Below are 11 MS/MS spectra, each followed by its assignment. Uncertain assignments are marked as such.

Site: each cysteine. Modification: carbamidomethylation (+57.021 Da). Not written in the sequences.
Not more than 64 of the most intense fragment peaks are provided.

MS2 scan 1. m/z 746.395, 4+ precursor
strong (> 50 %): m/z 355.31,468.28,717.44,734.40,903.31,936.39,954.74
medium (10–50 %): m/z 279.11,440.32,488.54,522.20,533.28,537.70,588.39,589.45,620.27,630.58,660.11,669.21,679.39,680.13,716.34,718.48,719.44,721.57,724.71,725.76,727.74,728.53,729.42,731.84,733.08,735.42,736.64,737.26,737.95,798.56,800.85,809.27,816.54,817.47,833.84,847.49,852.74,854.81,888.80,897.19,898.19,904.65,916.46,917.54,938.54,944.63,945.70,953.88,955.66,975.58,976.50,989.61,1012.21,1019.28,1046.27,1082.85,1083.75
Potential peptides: {"VHGVELPDGAVDFDKLTLEQVESNIVR via the M+3 peak": 0.90}
Elemental formula: C131H211N35O44
Theoretical neutral mass: 2978.5349 Da
Ion assignments: y6 at 717.44, b20++ at 1082.85, y6 13C at 718.48, y16++ or b18++ at 953.88, b9 at 904.65, y7-H2O or b22+++ at 798.56, y7 at 816.54, y5 at 588.39, b10++ at 488.54, b8 at 847.49, b10 at 975.58, b13++ or y17+++ at 669.21, b5 at 522.20, y8 at 944.63, b13-H2O++ at 660.11

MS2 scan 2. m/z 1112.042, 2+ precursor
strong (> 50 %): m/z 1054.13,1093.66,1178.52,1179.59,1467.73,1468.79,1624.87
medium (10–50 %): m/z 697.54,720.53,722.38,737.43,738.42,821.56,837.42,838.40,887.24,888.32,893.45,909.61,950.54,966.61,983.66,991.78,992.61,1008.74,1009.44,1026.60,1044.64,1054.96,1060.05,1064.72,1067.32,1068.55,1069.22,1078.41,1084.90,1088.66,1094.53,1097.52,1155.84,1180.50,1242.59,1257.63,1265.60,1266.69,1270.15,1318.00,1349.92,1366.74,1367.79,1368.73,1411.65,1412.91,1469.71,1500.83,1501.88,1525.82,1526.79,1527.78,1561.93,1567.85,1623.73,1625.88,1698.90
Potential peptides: {"GLSGGLNGVTTSPMIDGGAFDGAK via the M+1 peak": 0.90}
Elemental formula: C94H152N26O34S
Theoretical neutral mass: 2221.0685 Da
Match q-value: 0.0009
Ion assignments: y12 at 1178.52, y15 at 1467.73, y12 13C at 1179.59, y13 at 1265.60, y14 at 1366.74, y13 13C at 1266.69, y8 at 722.38, y9 at 837.42, b9-H2O at 737.43, y17 at 1623.73, b16 at 1500.83, b12-H2O or y22++ at 1026.60, b12 at 1044.64, y10 at 950.54, b16 13C at 1501.88

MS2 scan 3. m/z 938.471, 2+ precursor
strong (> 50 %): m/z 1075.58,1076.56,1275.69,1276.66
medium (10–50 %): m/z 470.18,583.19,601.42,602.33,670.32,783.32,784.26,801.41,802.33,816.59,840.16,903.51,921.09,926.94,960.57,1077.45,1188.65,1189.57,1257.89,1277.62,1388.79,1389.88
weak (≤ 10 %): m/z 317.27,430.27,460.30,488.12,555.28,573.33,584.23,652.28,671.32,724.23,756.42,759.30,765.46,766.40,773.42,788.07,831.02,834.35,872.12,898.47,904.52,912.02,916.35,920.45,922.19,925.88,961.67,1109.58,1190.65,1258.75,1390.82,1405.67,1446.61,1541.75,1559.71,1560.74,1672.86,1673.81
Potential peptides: {"EGDWISLN[Deamidated]GSTGEVILGK": 0.99}
Elemental formula: C82H130N20O30
Theoretical neutral mass: 1874.9262 Da
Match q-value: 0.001
Ion assignments: y13 at 1275.69, y11 at 1075.58, y13 13C at 1276.66, y11 13C at 1076.56, y12 at 1188.65, b5 at 601.42, y12 13C at 1189.57, b7 at 801.41, y9 at 903.51, b6-H2O at 670.32, y10 at 960.57, b4-H2O at 470.18, b7-H2O at 783.32, b5-H2O at 583.19, b7 13C at 802.33, y14 at 1388.79, y8 at 816.59, b5 13C at 602.33, y15++ at 788.07, b14 at 1446.61, b16 at 1672.86, y9 13C at 904.52, b6-H2O 13C at 671.32, y10 13C at 961.67, b16 13C at 1673.81, b8 at 916.35, b15 at 1559.71, a4 at 460.30, b4 at 488.12, a5 at 573.33, b8-H2O at 898.47, a7 at 773.42, y3 at 317.27, b15-H2O at 1541.75, b15 13C at 1560.74, y4 at 430.27

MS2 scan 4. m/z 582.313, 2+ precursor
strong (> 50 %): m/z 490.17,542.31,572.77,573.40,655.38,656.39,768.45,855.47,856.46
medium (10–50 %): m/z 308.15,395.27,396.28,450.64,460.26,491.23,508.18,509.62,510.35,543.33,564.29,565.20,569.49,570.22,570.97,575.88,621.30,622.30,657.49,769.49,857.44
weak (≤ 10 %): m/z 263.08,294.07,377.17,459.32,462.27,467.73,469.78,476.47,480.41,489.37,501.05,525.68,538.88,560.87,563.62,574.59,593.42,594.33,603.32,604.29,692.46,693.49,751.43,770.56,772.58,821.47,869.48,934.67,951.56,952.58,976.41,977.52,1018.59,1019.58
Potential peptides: {"SGYSIIFTFK via the M+1 peak": 0.99}
Elemental formula: C57H83N11O15
Theoretical neutral mass: 1161.6070 Da
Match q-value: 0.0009
Ion assignments: y5 at 655.38, y7 at 855.47, precursor-H2O++ at 572.77, y4 at 542.31, y6 at 768.45, y7 13C at 856.46, y3 at 395.27, b6 at 621.30, b5 at 508.18, y6 13C at 769.49, b3 at 308.15, y3 13C at 396.28, b6 13C at 622.30, y8 at 1018.59, b6-H2O at 603.32, b4-H2O or y3-H2O at 377.17, y2 at 294.07, y8 13C at 1019.58, y6-NH3 at 751.43, b8 at 869.48

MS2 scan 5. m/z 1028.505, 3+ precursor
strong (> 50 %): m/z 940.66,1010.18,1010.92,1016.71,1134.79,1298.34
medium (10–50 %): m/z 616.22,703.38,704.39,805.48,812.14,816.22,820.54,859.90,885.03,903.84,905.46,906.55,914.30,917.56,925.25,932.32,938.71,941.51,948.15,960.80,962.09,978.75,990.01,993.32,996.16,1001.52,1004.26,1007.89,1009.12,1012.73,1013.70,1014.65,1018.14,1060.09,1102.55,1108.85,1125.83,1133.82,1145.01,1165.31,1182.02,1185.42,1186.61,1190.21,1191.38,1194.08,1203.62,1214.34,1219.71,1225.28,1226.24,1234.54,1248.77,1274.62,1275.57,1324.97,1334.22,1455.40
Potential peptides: {"GADNVIISTHCQNDLGLATANTLSGAANGAR via the M+1 peak": 0.70, "GADN[Deamidated]VIISTHCQNDLGLATANTLSGAANGAR": 0.10, "GADNVIISTHCQN[Deamidated]DLGLATANTLSGAANGAR": 0.10}
Deamidation and a 13C precursor both add about 1 Da.
Ion assignments (top candidate): b18++ at 940.66, b26++ at 1298.34, b22++ at 1133.82, y7 at 616.22, y10 at 917.56, b24-H2O++ at 1225.28, y13-NH3 at 1186.61, y8 at 703.38, y14 at 1274.62, y13 at 1203.62, y14 13C at 1275.57, y12 at 1102.55

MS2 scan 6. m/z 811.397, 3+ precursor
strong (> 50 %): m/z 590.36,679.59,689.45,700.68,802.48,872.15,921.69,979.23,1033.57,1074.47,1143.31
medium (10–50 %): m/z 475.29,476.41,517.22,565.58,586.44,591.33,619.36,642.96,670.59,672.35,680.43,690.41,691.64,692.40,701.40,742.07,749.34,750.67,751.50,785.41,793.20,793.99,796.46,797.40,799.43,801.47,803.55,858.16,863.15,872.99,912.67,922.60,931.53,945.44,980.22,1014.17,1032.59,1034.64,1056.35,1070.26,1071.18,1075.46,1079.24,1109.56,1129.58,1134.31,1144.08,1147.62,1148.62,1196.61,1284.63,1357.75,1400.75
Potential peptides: {"AKVDEEEGSEPIDTELVDSIQK via the M+1 peak": 0.99}
Elemental formula: C102H167N25O43
Theoretical neutral mass: 2430.1650 Da
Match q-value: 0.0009
Ion assignments: b21++ at 1143.31, y7 at 802.48, y12++ at 679.59, y6 at 689.45, b10 at 1074.47, b16++ at 872.15, b17++ at 921.69, y5 at 590.36, b13++ at 700.68, b18++ at 979.23, b10 13C at 1075.46, b17-H2O++ at 912.67, y10 at 1147.62, b16-H2O++ at 863.15, y6 13C at 690.41, y7 13C at 803.55, y8 at 931.53, b20-H2O++ at 1070.26, y4 at 475.29, y9 at 1032.59, y5 13C at 591.33, y10 13C at 1148.62, b7 at 801.47, b12 at 1284.63, b14-H2O++ at 742.07, y10-H2O at 1129.58, b9 at 945.44, y12 at 1357.75, b6 at 672.35, b12++ at 642.96, b11++ at 586.44, b20++ at 1079.24, y4 13C at 476.41

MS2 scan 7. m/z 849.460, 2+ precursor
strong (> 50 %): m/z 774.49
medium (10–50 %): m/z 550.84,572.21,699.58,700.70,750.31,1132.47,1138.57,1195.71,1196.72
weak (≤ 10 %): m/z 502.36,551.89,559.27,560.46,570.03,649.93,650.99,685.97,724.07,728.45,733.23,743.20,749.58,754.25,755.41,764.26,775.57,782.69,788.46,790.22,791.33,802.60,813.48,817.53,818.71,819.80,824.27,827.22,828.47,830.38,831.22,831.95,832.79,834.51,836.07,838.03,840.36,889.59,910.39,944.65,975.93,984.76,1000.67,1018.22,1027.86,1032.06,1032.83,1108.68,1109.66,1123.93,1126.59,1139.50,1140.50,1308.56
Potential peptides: {"GIAFLGPPAAPMAALGDK via the M+1 peak": 0.75}
Ion assignments: y13 at 1195.71, y12 at 1138.57, y13 13C at 1196.72, y12 13C at 1139.50, b6 at 559.27, y8 at 802.60, y10 at 944.65, b5 at 502.36

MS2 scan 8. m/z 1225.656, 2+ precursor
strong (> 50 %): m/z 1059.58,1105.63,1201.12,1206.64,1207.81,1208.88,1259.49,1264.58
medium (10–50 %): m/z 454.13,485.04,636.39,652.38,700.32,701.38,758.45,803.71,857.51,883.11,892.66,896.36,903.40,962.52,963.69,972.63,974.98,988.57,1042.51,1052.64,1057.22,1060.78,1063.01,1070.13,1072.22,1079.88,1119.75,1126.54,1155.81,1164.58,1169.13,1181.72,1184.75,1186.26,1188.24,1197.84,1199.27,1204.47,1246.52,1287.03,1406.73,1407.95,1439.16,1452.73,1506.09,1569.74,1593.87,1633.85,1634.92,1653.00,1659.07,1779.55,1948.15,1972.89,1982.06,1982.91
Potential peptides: {"VGVLVGSGM[Oxidation]GGLTVFSDGVQALIEK via the M+1 peak": 0.90}
Elemental formula: C108H181N27O35S
Theoretical neutral mass: 2448.2934 Da
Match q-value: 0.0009
Ion assignments: y10 at 1059.58, y11 at 1206.64, y11 13C at 1207.81, y13 at 1406.73, y8 at 857.51, b13-H2O at 1126.54, y6 at 701.38, y9 at 972.63, y10-NH3 at 1042.51, y20 at 1982.06, y10 13C at 1060.78, b21 at 1948.15, y16 at 1633.85

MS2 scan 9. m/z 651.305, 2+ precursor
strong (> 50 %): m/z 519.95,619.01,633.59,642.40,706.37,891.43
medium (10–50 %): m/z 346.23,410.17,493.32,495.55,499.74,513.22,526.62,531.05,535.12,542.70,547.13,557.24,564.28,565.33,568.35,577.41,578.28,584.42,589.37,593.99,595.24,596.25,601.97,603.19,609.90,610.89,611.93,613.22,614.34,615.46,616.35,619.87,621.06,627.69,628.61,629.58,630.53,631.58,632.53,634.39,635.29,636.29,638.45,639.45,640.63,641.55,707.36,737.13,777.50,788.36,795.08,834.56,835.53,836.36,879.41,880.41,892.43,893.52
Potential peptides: {"FDM[Oxidation]GGAAAAFGAAK via the M+1 peak": 0.99}
Elemental formula: C57H85N15O18S
Theoretical neutral mass: 1299.5918 Da
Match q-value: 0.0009
Ion assignments: y12++ at 519.95, y8 at 706.37, y11 at 891.43, y7 at 635.29, precursor-H2O++ at 641.55, y13++ at 577.41, y6 at 564.28, b6 at 595.24, y8 13C at 707.36, y10 at 834.56, y5 at 493.32, b3 at 410.17, y4 at 346.23, b6 13C at 596.25, y9 at 777.50

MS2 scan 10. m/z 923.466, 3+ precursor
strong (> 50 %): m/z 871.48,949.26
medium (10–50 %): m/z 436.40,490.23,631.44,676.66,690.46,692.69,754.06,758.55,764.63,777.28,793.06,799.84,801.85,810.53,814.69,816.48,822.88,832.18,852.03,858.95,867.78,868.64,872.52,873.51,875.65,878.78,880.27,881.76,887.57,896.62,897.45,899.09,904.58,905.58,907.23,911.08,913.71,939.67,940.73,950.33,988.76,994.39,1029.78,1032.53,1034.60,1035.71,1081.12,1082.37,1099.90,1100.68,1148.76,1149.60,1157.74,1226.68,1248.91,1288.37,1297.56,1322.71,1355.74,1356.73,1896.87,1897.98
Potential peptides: {"SLAAQVEQEHLDQGLNYPPFQNIR via the M+1 peak": 0.45, "SLAAQVEQEHLDQ[Deamidated]GLNYPPFQNIR": 0.10, "SLAAQVEQEHLDQGLN[Deamidated]YPPFQNIR": 0.10, "SLAAQVEQ[Deamidated]EHLDQGLNYPPFQNIR": 0.10}
Deamidation and a 13C precursor both add about 1 Da.
Ion assignments (top candidate): y7 at 871.48, b17++ at 949.26, b15++ at 810.53, y7 13C at 872.52, y7++ at 436.40, y21++ at 1248.91, b16++ at 867.78, y8 at 1034.60, y17+++ at 690.46, b14++ at 754.06, b23++ at 1297.56, y9 at 1148.76, y10++ at 631.44, b17 at 1896.87, b17 13C at 1897.98, b23-H2O++ at 1288.37, y18++ at 1099.90, b18-H2O++ at 988.76

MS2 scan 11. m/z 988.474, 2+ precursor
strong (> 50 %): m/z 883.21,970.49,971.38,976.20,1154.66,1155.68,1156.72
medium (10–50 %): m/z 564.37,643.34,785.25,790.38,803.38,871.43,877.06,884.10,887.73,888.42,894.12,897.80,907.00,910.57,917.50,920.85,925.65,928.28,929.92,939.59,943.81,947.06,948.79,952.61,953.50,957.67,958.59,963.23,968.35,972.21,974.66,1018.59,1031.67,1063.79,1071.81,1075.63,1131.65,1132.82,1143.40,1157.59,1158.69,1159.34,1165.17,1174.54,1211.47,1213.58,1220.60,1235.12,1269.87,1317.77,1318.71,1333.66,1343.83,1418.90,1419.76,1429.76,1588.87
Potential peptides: {"NSWGTSWGDSGYIYLIR via the M+1 peak": 0.50}
Ion assignments: y15++ at 887.73, y7 at 897.80, y12 at 1429.76, y4 at 564.37

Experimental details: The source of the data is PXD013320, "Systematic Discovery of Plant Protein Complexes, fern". Sample from Ceratopteris richardii. Proteolysis: trypsin. These spectra were measured on Orbitrap Fusion. MS2 resolution: low (0.5 m/z tolerance).